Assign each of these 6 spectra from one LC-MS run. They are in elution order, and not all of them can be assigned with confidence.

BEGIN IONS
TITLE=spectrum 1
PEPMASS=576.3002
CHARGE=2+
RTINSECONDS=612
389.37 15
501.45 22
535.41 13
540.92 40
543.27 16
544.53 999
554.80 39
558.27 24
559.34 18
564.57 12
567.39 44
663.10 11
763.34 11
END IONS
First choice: [TMT6plex]-EQM[Oxidation]ETIR
Probability correct: 60%
Also possible: n/a
Observed mass: 1150.586 Da
Ion assignments: y4-NH3 (501.45) | prec-H2O++ (567.39) | b4 (763.34)

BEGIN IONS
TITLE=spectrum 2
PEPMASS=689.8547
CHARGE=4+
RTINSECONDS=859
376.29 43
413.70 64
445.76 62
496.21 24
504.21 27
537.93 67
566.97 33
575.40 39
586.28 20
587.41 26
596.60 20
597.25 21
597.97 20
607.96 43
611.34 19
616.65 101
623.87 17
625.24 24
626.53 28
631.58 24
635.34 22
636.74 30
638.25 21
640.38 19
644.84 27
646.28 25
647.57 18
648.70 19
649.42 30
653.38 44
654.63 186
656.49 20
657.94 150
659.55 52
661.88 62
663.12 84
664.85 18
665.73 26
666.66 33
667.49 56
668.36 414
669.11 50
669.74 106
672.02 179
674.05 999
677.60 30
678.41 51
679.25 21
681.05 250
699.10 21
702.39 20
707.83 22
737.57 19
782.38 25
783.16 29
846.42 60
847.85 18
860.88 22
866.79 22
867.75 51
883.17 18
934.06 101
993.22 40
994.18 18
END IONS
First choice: [TMT6plex]-RM[Oxidation]QNDTAENETTEK[TMT6plex]EEK[TMT6plex]
Probability correct: 90%
Also possible: n/a
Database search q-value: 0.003 | Observed mass: 2755.390 Da
Ion assignments: y1 (376.29) | y12++ (934.06)

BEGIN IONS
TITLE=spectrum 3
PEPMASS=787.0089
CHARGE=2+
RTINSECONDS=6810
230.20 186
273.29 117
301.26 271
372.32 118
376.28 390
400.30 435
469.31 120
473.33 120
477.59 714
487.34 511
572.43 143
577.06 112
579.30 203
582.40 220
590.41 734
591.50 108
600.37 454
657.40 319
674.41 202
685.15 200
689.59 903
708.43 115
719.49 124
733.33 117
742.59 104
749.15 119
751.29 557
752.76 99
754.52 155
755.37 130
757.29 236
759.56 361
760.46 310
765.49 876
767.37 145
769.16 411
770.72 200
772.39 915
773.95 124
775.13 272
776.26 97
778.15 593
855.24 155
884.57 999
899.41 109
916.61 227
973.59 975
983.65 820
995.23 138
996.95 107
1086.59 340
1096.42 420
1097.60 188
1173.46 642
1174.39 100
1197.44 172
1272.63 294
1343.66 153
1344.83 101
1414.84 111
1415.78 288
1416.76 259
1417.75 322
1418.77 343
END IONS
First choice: [TMT6plex]-AVSLGQVVITK[TMT6plex]
Probability correct: 99%
Also possible: n/a
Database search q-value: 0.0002 | Observed mass: 1572.003 Da
Ion assignments: a1 (273.29) | b1 (301.26) | a2 (372.32) | y1 (376.28) | b2 (400.30) | b3-H2O (469.31) | b3 (487.34) | a4 or y3-H2O (572.43) | b4-H2O (582.40) | y3 (590.41) | y3 13C (591.50) | b4 (600.37) | b5 (657.40) | y4 (689.59) | b6-H2O (767.37) | prec-H2O++ (778.15) | b7 (884.57) | y6 (916.61) | y7 (973.59) | b8 (983.65) | y8 (1086.59)

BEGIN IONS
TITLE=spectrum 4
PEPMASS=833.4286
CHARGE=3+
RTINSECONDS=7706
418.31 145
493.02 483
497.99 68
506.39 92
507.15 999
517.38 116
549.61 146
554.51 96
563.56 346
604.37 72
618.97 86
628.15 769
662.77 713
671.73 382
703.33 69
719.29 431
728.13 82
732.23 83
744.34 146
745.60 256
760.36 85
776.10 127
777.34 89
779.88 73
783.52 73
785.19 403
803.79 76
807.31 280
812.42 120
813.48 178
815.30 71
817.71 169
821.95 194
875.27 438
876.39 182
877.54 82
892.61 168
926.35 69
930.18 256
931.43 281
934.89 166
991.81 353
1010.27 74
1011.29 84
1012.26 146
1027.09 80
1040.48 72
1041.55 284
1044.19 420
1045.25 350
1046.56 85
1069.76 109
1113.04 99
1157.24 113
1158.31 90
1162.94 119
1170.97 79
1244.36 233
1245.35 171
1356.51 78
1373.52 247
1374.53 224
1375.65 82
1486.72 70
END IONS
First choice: [TMT6plex]-TIC[Carbamidomethyl]VGDHIESINGENIVGWR
Probability correct: 99%
Also possible: n/a
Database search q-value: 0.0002 | Observed mass: 2497.264 Da
Ion assignments: b7++ (507.15) | b8++ (563.56) | b9++ (628.15) | b10++ (671.73) | b4 (703.33) | b11++ (728.13) | a5 (732.23) | y6 or y13++ (744.34) | b5 (760.36) | b12++ (785.19) | y14++ (812.42) | b13++ (813.48) | b6 (875.27) | b6 13C (876.39) | y8 (930.18) | b15++ (934.89) | b16++ (991.81) | b7 (1012.26) | y9 (1044.19) | y9 13C (1045.25) | b18++ (1069.76) | y10 (1157.24) | y10 13C (1158.31) | b19++ (1162.94) | y11 (1244.36) | y11 13C (1245.35) | y12-NH3 (1356.51) | y12 (1373.52) | y12 13C (1374.53) | y13 (1486.72)

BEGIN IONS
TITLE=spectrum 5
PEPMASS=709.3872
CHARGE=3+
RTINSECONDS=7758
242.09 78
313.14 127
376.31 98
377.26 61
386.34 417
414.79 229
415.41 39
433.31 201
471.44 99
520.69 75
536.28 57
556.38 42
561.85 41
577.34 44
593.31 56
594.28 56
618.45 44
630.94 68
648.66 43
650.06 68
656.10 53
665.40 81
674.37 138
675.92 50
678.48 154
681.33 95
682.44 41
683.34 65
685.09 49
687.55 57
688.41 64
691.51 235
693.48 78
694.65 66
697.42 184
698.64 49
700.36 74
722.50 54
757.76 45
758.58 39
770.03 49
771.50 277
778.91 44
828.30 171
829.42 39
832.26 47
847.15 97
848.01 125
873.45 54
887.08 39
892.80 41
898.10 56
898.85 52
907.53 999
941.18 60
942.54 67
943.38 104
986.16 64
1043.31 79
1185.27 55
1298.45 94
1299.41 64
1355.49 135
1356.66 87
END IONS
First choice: [Acetyl]-AGAAPTTAFGQAVIGPPGSGK[TMT6plex]
Probability correct: 99%
Also possible: n/a
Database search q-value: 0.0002 | Observed mass: 2125.140 Da
Ion assignments: b3 (242.09) | b4 (313.14) | y1 (376.31) | y6++ (386.34) | y7++ (414.79) | y2 (433.31) | y8++ (471.44) | y10++ (556.38) | y4 (577.34) | b13++ (593.31) | b14++ (650.06) | b8-H2O (665.40) | y5 (674.37) | b15++ (678.48) | b8 (683.34) | y13++ (722.50) | y6 (771.50) | y7 (828.30) | y7 13C (829.42) | y17++ (907.53) | y18++ (943.38)

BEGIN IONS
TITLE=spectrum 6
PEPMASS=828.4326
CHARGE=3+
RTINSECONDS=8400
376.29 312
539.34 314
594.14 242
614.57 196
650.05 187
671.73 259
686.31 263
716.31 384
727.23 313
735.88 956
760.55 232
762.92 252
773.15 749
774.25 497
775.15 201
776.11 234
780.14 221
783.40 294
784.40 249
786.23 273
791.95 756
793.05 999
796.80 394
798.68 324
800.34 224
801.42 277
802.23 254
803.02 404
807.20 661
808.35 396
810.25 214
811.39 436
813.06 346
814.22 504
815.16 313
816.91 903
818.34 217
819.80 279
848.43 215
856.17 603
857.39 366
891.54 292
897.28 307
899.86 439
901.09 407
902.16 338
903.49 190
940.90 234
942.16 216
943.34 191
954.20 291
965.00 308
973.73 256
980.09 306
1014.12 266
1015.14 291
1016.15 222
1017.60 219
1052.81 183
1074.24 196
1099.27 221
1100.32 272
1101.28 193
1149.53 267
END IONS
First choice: [TMT6plex]-QLANSLSGVQNQLQSFNSYR
Probability correct: 90%
Also possible: n/a
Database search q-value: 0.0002 | Observed mass: 2482.276 Da
Ion assignments: b10++ (614.57) | y5 (686.31) | b12++ (735.88) | y6 (773.15) | b13++ (791.95) | y14++ (814.22) | b6 or b14++ (856.17) | b15++ (899.86) | y8 (1014.12) | b9 (1099.27)

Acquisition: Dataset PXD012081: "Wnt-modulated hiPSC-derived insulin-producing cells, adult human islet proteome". Organism of origin: Homo sapiens. The sample: run type: fraction series; material: hiPSC-derived pancreatic endocrine cells and adult pancreatic islets (mixed in TMT pool); extract: basic pH reversed-phase peptide fraction. Enzyme used for proteolysis: trypsin. Instrument: Orbitrap Fusion; fragmentation: CID. Fragments were measured at unit resolution, so match them within 0.5 m/z.